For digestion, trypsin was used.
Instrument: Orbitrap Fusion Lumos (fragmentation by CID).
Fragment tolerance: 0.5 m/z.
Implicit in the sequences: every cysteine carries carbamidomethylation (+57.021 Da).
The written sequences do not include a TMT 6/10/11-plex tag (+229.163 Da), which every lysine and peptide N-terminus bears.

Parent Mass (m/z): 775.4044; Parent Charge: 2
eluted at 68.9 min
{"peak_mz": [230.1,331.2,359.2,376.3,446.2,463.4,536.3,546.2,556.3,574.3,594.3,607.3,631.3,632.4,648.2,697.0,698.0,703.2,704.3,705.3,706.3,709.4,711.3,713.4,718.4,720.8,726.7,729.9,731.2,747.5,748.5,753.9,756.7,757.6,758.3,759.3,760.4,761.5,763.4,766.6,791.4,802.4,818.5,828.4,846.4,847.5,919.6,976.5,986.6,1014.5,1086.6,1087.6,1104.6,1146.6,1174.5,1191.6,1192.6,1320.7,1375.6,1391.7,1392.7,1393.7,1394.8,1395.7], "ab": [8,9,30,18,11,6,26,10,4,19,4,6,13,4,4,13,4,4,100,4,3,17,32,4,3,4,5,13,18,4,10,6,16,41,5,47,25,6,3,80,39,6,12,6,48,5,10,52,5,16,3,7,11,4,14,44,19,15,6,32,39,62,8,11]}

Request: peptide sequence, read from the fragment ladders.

The neutral mass calculated from the precursor m/z 775.4044 and charge 2+ is 1548.794 Da.

Starting from water plus a proton (19.018), the y series reads from the C-terminus:
y1 376.3: +357.3 = K(+229.16)
y2 536.3: +160.0 = C(+57.02)
y3 607.3: +71.0 = A
y4 704.3: +97.0 = P
y5 791.4: +87.1 = S
y6 919.6: +128.2 = Q
y7 976.5: +56.9 = G
y8 1104.6: +128.1 = Q
y9 1191.6: +87.0 = S
Step from the last y ion to MH+: 358.2 = E with the terminal +229.16

Reading the b ions from the N-terminus, with a proton (1.007) as the start:
b1 359.2: +358.2 = E with the terminal +229.16
b2 446.2: +87.0 = S
b3 574.3: +128.1 = Q
b4 631.3: +57.0 = G
b5 759.3: +128.0 = Q
b6 846.4: +87.1 = S
b8 1014.5: +168.1 = possibly A + P
b9 1174.5: +160.0 = C(+57.02)
From the last b ion to the whole peptide (MH+ - H2O): 357.3 = K(+229.16)

Matched to ESQGQSPACK, 1548.797 Da calc.

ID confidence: confident, 99%
Peak assignments: 704.3 y4+, 766.6 parent-H2O++, 976.5 y7+, 846.4 b6+, 759.3 b5+, 1191.6 y9+, 791.4 y5+, 359.2 b1+, 536.3 y2+, 760.4 b5+ M+1, 1192.6 y9+ M+1, 574.3 b3+, 376.3 y1+, 1014.5 b8+, 1174.5 b9+, 631.3 b4+, 446.2 b2+, 1104.6 y8+, 919.6 y6+, 546.2 a3+, 331.2 a1+, 1087.6 y8-NH3+, 828.4 b6-H2O+, 607.3 y3+, 986.6 a8+, 847.5 b6+ M+1, 705.3 y4+ M+1, 556.3 b3-H2O+, 632.4 b4+ M+1, 1146.6 a9+, 1086.6 y8-H2O+